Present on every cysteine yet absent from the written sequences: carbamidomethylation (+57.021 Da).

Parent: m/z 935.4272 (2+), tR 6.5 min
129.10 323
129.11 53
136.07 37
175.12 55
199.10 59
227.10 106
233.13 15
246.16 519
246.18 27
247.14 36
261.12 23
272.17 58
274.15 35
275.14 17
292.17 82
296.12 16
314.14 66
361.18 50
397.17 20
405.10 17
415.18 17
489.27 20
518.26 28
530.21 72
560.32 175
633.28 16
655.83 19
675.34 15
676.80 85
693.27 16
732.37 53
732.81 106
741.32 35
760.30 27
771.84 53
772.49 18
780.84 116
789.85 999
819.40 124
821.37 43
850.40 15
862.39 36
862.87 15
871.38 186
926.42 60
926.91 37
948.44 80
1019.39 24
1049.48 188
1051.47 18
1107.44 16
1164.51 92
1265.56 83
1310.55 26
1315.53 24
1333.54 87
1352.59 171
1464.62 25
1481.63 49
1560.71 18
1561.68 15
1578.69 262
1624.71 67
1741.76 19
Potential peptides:
1) KYPESTDTESGDAKDAR (prob. 0.99)
Modified residues: none | Chemical formula: C76H120N22O33 | Matched intensity: 81% | Backbone bonds with an ion: 16 of 16 | Source protein: Cylicin-1 (CYLC1, P35663) | Position in protein: 365-381 | Organism: Homo sapiens
Assigned peaks:
y1 +R: 175.12
y2 +A: 246.16
y3 +D: 361.18
y4 +K: 489.27
y5 +A: 560.32
y6 +D: 675.34
y7 +G: 732.37
y8 +S: 819.40
y9 +E: 948.44
y10 +T: 1049.48
y11 +D: 1164.51
y12 +T: 1265.56
y12^2+: 633.28
y13 +S: 1352.59
y13^2+: 676.80
y14 +E: 1481.63
y14^2+: 741.32
y15 +P: 1578.69
y15^2+: 789.85
y16 +Y: 1741.76
y16^2+: 871.38
b2 +KY: 292.17
b4 +PE: 518.26
b7 +STD: 821.37
b9 +TE: 1051.47
b12 +SGD: 1310.55
b15 +AKD: 1624.71
y14-NH3: 1464.62
y14-NH3^2+: 732.81
y15-NH3: 1561.68
y15-H2O^2+: 780.84
y16-H2O^2+: 862.39
y16-NH3^2+: 862.87
b2-H2O: 274.15
b2-NH3: 275.14
parent-H2O^2+: 926.42
parent-NH3^2+: 926.91
int. PE: 227.10
int. PES: 314.14
int. PESTD: 530.21
imm Y: 136.07

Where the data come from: The sample comes from Homo sapiens. Sample conditions: material: ejaculated spermatozoa. Protease used: trypsin. Note that fragmentation was by HCD.